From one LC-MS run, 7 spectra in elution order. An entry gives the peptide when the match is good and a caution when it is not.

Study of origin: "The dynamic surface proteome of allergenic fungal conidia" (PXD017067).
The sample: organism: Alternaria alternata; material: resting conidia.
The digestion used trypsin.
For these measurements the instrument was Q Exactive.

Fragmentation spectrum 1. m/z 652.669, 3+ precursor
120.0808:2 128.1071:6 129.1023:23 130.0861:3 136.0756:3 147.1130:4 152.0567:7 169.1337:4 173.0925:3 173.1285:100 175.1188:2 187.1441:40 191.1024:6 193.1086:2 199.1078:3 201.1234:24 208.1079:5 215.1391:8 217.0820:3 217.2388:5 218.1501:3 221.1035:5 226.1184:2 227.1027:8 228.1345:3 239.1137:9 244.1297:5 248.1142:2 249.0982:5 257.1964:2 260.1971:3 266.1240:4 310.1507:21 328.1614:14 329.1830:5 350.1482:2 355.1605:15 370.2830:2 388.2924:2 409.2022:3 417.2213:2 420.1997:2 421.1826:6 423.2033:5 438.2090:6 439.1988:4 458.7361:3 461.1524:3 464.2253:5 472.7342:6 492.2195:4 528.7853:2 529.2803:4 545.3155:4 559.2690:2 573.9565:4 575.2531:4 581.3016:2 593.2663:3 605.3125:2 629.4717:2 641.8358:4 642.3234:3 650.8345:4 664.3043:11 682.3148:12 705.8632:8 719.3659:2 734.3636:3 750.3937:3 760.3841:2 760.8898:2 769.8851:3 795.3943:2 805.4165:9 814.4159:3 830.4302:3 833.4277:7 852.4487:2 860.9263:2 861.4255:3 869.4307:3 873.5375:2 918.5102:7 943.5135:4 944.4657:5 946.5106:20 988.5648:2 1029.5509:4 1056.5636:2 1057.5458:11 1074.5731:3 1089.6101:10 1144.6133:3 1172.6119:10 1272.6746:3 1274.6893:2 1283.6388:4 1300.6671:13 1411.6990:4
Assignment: TVQPVHDREVLPEQHTA, 0.85
PTMs: none
Observed mass: 1954.985 Da
Labelled peaks:
173.0925 y2-H2O
173.1285 a2
191.1024 y2
201.1234 b2
310.1507 y3-H2O
328.1614 y3
329.1830 b3
355.1605 PEQ internal
409.2022 b4-NH3
438.2090 y4-H2O
439.1988 y4-NH3
458.7361 b8-NH3 2+
492.2195 PEQH internal
581.3016 b10 2+
593.2663 PEQHT internal
605.3125 PVHDR internal
664.3043 y6-H2O
682.3148 y6
795.3943 y7
805.4165 y14-H2O 2+
814.4159 y14 2+
869.4307 y15-H2O 2+
1274.6893 b11

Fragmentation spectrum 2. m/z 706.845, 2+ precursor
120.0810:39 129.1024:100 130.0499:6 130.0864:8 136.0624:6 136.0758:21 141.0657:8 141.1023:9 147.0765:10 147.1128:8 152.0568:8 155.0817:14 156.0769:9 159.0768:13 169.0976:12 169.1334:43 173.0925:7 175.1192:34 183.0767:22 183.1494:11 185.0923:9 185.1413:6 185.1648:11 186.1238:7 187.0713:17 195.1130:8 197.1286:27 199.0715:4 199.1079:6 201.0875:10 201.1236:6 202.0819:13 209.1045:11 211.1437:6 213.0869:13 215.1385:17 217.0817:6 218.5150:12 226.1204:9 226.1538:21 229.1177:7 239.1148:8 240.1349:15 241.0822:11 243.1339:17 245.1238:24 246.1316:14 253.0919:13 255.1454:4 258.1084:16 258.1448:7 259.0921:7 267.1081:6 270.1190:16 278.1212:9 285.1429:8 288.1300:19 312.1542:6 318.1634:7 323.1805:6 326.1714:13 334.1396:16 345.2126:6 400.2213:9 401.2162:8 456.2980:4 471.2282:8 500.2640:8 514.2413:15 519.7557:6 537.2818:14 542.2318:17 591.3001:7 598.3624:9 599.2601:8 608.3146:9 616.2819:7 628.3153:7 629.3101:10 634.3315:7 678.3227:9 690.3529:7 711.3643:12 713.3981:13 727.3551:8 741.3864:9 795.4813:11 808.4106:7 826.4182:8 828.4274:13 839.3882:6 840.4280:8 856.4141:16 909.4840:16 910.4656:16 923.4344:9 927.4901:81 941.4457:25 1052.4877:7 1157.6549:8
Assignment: GEFAHGKVDPVEAG, 0.99
PTMs: none
Observed mass: 1411.675 Da
Labelled peaks:
120.0810 imm(F)
147.0765 y2
159.0768 a2
187.0713 b2
258.1084 y3-H2O
334.1396 b3
471.2282 b9 2+
514.2413 a5
519.7557 b10 2+
542.2318 b5
599.2601 b6
678.3227 y13 2+
727.3551 b7
808.4106 b8-H2O
826.4182 b8
923.4344 b9-H2O
941.4457 b9

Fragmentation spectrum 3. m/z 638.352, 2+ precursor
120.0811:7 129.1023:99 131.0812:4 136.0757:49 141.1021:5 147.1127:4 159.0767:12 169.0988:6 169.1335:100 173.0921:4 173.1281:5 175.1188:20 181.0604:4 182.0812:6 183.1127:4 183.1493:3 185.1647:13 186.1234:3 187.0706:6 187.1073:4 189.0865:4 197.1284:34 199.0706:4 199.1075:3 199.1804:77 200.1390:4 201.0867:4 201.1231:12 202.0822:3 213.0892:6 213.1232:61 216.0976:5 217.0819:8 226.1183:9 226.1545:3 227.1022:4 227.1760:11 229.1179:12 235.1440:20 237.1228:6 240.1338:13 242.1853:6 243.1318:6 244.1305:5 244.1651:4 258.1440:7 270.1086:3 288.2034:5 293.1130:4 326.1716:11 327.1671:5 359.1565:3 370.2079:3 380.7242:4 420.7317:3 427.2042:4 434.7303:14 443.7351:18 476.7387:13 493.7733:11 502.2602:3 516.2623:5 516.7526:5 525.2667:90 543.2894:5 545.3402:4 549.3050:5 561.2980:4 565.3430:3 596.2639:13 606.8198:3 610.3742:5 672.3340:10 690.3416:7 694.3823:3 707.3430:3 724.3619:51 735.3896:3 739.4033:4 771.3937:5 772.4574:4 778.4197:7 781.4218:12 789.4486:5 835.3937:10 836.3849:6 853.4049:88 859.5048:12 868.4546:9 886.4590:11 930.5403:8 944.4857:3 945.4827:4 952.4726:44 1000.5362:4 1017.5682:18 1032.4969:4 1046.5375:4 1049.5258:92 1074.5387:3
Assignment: TGVSASNIEKIR via the M+1 peak, 0.70
Observed mass: 1274.689 Da (M+1 peak)
Labelled peaks:
131.0812 a2
159.0767 b2
175.1188 y1
240.1338 b3-H2O
258.1440 b3
288.2034 y2
327.1671 b4-H2O
545.3402 y4
772.4574 y6
859.5048 y7
930.5403 y8
1000.5362 y9-NH3
1017.5682 y9

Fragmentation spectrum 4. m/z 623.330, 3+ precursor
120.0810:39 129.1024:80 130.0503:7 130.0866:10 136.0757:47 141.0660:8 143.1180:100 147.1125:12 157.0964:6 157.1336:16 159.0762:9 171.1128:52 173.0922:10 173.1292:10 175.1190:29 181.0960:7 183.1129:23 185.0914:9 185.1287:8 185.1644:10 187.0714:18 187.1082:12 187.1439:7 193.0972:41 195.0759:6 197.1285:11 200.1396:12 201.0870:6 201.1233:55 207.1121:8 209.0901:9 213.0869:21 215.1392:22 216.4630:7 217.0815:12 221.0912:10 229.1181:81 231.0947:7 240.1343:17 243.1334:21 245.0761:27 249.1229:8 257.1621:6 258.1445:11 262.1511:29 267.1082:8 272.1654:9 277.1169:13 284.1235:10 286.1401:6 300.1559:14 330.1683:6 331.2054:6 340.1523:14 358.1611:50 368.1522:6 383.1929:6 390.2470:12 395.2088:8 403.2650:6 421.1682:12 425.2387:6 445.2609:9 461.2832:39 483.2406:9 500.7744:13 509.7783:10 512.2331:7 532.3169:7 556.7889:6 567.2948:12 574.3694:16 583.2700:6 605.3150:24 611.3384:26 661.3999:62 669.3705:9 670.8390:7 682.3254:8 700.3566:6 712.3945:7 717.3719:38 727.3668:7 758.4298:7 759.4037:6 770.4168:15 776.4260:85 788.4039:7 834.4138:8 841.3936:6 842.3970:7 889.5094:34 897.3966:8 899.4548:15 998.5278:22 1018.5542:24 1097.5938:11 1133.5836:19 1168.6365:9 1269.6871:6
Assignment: AVADLETAVVETHEKQK, 0.99
PTMs: none
Observed mass: 1866.968 Da
Labelled peaks:
129.1024 y1-H2O
130.0866 y1-NH3
143.1180 a2
147.1125 y1
171.1128 b2
257.1621 y2-H2O
258.1445 y2-NH3
403.2650 y3
532.3169 y4
669.3705 y5
700.3566 b7
770.4168 y6
788.4039 b15-H2O 2+
899.4548 y7
998.5278 y8
1097.5938 y9
1168.6365 y10
1269.6871 y11

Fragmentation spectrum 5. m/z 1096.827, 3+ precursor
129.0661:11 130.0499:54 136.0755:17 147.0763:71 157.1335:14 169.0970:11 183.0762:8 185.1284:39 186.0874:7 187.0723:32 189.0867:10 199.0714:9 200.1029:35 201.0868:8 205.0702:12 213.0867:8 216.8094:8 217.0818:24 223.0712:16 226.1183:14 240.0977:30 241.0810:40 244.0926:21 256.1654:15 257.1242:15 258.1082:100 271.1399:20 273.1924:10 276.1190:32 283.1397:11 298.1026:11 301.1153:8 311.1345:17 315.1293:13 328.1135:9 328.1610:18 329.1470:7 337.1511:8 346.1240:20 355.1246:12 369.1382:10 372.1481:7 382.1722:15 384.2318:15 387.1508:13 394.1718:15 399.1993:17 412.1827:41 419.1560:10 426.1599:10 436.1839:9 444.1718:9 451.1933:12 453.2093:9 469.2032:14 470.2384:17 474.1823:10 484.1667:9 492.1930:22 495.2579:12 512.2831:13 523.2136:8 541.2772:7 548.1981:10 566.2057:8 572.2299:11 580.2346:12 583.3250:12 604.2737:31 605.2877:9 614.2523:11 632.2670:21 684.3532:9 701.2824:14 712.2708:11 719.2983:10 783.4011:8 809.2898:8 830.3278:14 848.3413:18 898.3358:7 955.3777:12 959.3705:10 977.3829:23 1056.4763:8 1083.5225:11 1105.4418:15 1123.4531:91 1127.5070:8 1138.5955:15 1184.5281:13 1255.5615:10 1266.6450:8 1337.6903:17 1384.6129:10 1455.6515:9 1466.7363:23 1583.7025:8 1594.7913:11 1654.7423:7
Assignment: IAAQQAAEQARQAEQGEGEAQPAGGEGYSEEQ, 0.99
PTMs: none
Observed mass: 3287.459 Da
Labelled peaks:
129.0661 y1-H2O
130.0499 y1-NH3
136.0755 imm(Y)
147.0763 y1
157.1335 a2
185.1284 b2
186.0874 AGG internal
226.1183 PAG internal
244.0926 GEG internal
256.1654 b3
258.1082 y2-H2O
271.1399 AAQ internal
276.1190 y2
283.1397 PAGG internal
301.1153 GGEG internal
311.1345 AEQ-H2O internal
315.1293 EQG internal
328.1135 SEE-H2O internal
328.1610 AQQ internal
329.1470 AEQ internal
346.1240 SEE internal
372.1481 QGEG internal
387.1508 y3-H2O
399.1993 AAQQ internal
412.1827 PAGGE internal
444.1718 EQGE internal
469.2032 PAGGEG internal
474.1823 y4-H2O
492.1930 y4
495.2579 b5-NH3
512.2831 b5
583.3250 b6
712.2708 y6
783.4011 b8
898.3358 y8
1105.4418 y11-H2O
1123.4531 y11
1138.5955 b11
1266.6450 b12
1337.6903 b13
1466.7363 b14
1594.7913 b15

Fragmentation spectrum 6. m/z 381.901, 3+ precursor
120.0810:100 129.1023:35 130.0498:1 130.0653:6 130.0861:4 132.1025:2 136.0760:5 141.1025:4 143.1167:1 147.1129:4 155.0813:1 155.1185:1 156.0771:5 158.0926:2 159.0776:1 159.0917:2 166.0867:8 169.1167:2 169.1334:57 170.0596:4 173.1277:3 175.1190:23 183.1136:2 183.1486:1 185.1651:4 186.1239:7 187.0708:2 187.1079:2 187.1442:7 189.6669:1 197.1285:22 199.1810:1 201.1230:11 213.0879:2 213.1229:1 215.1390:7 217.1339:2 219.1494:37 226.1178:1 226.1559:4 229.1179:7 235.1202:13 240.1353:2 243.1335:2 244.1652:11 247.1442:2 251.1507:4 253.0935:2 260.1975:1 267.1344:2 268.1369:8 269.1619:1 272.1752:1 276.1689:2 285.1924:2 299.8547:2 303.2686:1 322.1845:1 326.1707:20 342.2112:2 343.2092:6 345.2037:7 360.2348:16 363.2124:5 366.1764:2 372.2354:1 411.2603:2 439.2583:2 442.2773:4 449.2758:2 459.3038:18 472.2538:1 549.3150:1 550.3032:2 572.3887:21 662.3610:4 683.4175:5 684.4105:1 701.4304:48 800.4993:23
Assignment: VFPVEIVGKR, 0.99
PTMs: none
Observed mass: 1142.681 Da
Labelled peaks:
120.0810 imm(F)
158.0926 y1-NH3
169.1334 PV-CO internal
175.1190 y1
186.1239 GK internal
197.1285 PV internal
201.1230 VE-CO internal
215.1390 EI-CO internal
219.1494 a2
229.1179 VE internal
243.1335 EI internal
247.1442 b2
285.1924 VGK internal
299.8547 y8 3+
326.1707 PVE internal
342.2112 y6-H2O 2+
343.2092 y3-NH3
360.2348 y3
439.2583 PVEI internal
442.2773 y4-NH3
449.2758 y8 2+
459.3038 y4
572.3887 y5
683.4175 y6-H2O
684.4105 y6-NH3
701.4304 y6
800.4993 y7

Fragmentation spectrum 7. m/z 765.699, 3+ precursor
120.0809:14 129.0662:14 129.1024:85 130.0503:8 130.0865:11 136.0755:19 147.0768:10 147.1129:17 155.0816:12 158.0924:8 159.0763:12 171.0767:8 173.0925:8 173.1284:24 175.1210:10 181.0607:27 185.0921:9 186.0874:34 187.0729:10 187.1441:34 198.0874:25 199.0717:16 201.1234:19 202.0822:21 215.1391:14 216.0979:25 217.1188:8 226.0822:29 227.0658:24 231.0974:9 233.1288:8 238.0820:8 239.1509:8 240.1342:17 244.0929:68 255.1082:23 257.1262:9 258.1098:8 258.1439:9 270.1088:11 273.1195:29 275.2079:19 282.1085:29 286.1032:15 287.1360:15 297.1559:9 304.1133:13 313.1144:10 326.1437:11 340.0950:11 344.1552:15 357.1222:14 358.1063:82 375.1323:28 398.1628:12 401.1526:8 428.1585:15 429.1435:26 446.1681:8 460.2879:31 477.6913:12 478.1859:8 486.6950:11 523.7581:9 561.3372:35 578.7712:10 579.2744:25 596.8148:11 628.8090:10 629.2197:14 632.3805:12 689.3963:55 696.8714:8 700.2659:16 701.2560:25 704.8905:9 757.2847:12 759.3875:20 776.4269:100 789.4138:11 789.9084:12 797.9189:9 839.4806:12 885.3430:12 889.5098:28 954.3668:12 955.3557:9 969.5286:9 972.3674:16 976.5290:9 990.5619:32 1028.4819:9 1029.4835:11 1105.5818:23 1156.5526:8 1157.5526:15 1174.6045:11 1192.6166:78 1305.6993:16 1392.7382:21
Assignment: QDMASNAGQSISDTLSGATGQKK, 0.99
PTMs: none
Observed mass: 2294.075 Da
Labelled peaks:
129.0662 AG internal
129.1024 y1-H2O
130.0865 y1-NH3
147.1129 y1
155.0816 AT-H2O internal
158.0924 NA-CO internal
159.0763 AS internal
173.0925 AT internal
173.1284 SI-CO internal
186.0874 NA internal
187.1441 TL-CO internal
201.1234 SI internal
202.0822 SN internal
215.1391 TL internal
216.0979 a2
226.0822 b2-H2O
227.0658 b2-NH3
240.1342 LSG-H2O internal
244.0929 b2
255.1082 ASN-H2O internal
257.1262 AGQ internal
258.1439 LSG internal
273.1195 ASN internal
275.2079 y2
286.1032 SDT-H2O internal
287.1360 TGQ internal
304.1133 SDT internal
344.1552 ASNA internal
357.1222 b3-H2O
358.1063 b3-NH3
375.1323 b3
428.1585 b4-H2O
429.1435 b4-NH3
446.1681 b4
460.2879 y4
561.3372 y5
596.8148 y12 2+
632.3805 y6
689.3963 y7
696.8714 y14 2+
700.2659 b7-H2O
701.2560 b7-NH3
757.2847 b8-H2O
759.3875 y8-NH3
776.4269 y8
789.4138 y16 2+
789.9084 y16 2+ isotope
885.3430 b9-H2O
889.5098 y9
990.5619 y10
1105.5818 y11
1174.6045 y12-H2O
1192.6166 y12
1305.6993 y13
1392.7382 y14